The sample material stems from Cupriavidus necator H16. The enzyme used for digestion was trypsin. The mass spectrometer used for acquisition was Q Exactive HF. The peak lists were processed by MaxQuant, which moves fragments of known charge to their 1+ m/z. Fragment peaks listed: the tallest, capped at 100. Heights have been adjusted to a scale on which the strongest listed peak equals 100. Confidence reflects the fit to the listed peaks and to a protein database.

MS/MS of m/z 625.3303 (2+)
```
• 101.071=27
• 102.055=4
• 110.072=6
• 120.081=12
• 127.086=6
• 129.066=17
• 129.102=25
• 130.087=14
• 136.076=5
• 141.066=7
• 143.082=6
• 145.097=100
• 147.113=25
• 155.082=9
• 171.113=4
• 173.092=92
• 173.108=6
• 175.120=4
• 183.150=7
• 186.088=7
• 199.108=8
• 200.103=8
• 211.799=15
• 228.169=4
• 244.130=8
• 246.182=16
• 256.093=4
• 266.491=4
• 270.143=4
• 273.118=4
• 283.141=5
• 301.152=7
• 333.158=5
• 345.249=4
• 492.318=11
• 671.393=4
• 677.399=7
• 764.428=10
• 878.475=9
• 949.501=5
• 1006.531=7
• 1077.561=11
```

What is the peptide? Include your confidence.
{"TAAGANSGQFVVK": "99%"}

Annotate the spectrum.
mz,ion
101.07,imm(Q)
120.08,imm(F)
129.07,int. AG
129.10,y1-H2O+
130.09,y1-NH3+
143.08,int. AA
145.10,a2+
147.11,y1+
155.08,b2-H2O+
173.09,b2+
186.09,int. AN
200.10,int. AAG
228.17,y2-H2O+
244.13,b3+
246.18,y2+
273.12,int. ANS
283.14,b4-H2O+
301.15,b4+
333.16,int. GQF
345.25,y3+
492.32,y4+
677.40,y6+
764.43,y7+
878.48,y8+
949.50,y9+
1006.53,y10+
1077.56,y11+

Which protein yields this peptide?
Flagellin (fliC, Q0JYN2), residues 230 to 242.

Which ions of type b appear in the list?
b2, b3 and b4.

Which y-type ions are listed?
y1, y2, y3, y4, y6, y7, y8, y9, y10 and y11.